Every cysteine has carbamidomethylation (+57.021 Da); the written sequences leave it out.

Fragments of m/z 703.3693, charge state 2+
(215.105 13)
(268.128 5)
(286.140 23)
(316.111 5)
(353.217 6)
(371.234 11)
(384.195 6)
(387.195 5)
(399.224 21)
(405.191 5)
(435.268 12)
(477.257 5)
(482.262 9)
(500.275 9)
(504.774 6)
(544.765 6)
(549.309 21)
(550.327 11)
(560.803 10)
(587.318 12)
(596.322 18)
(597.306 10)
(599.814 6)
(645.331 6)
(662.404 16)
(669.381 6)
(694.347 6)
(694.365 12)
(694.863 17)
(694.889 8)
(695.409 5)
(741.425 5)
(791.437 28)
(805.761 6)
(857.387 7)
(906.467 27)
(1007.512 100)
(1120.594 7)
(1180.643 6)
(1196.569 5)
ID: VDALTDEINFLR, probability 0.99
Modified residues: none | Chemical formula: C62H100N16O21 | Monoisotopic mass: 1404.7249 Da | Precursor error: -0.6 ppm | Residues the ladder does not order: V1-D2, F10-R12
Ions assigned: y3 at 435.268, y4 at 549.309, y5 at 662.404, y6 at 791.437, y7 at 906.467, y8 at 1007.512, y9 at 1120.594, y9 2+ at 560.803, y10 2+ at 596.322, b2 at 215.105, b3 at 286.140, b4 at 399.224, b5 at 500.275, y10-H2O 2+ at 587.318, y11-NH3 2+ at 645.331, b3-H2O at 268.128, b5-H2O at 482.262, precursor-H2O 2+ at 694.365, precursor-NH3 2+ at 694.863

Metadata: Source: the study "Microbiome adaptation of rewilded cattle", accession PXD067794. Sample from Bos taurus. Experimental condition: material: feces; setting: rewilded free-ranging herd, forest and coastal foraging; extract: microbial cell protein, in-gel tryptic digest. The protein sample was treated with trypsin for digestion. Instrument | timsTOF Pro.